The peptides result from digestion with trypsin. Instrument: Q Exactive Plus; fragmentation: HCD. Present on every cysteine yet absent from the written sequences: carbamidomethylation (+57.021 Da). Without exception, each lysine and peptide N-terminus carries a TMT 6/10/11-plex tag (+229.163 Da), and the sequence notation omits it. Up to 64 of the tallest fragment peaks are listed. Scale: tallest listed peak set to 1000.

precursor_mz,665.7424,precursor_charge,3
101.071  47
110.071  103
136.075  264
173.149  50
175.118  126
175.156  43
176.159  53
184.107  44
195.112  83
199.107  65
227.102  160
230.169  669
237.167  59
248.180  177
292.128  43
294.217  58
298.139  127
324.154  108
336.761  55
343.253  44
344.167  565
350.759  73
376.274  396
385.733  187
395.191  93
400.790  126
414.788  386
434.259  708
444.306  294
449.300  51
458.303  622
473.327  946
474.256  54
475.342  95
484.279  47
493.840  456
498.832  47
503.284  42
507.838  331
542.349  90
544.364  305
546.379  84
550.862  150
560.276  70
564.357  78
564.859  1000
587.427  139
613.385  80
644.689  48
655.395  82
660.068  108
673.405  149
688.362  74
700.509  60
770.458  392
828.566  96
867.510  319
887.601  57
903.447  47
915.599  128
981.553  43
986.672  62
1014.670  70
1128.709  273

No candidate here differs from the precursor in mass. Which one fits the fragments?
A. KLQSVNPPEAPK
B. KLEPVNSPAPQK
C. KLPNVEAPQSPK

KLQSVNPPEAPK (A). Series b and y, matched ions: 23 for A, 5 for B and 7 for C.

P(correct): 0.99
Matched peaks: 376.274 (y1); 473.327 (y2); 237.167 (y2^2); 544.364 (y3); 673.405 (y4); 770.458 (y5); 385.733 (y5^2); 867.510 (y6); 434.259 (y6^2); 981.553 (y7); 587.427 (b1); 294.217 (b1^2); 700.509 (b2); 350.759 (b2^2); 828.566 (b3); 414.788 (b3^2); 915.599 (b4); 458.303 (b4^2); 1014.670 (b5); 507.838 (b5^2); 1128.709 (b6); 564.859 (b6^2); 613.385 (b7^2); 655.395 (y4-H2O); 449.300 (b4-H2O^2); 498.832 (b5-H2O^2); 887.601 (a4); 986.672 (a5); 660.068 (precursor-NH3^3); 195.112 (int(PP)); 199.107 (int(PE-CO)); 227.102 (int(PE)); 298.139 (int(PEA)); 324.154 (int(PPE)); 395.191 (int(PPEA)); 101.071 (immonium Q); 230.169 (cleaved tag)